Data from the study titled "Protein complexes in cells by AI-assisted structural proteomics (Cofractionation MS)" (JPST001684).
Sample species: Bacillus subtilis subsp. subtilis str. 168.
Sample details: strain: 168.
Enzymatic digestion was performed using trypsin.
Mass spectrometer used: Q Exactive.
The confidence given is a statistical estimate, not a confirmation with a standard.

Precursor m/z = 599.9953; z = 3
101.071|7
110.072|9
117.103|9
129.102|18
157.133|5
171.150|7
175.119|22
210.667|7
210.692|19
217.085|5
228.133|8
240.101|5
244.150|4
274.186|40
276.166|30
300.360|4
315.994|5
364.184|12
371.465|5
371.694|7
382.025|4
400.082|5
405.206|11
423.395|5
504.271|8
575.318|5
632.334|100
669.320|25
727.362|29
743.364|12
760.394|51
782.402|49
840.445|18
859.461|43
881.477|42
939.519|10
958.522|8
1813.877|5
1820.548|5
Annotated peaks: Q immonium at 101.07, H immonium at 110.07, y1 at 175.12, y4++ at 244.15, b6++ at 364.18, b6 at 727.36, b7 at 840.45, y9 at 958.52
Call: (-17.03)-QPRPHQISAIEAVVNR (confidence 90%)
Molecular formula: C78H128N26O23 | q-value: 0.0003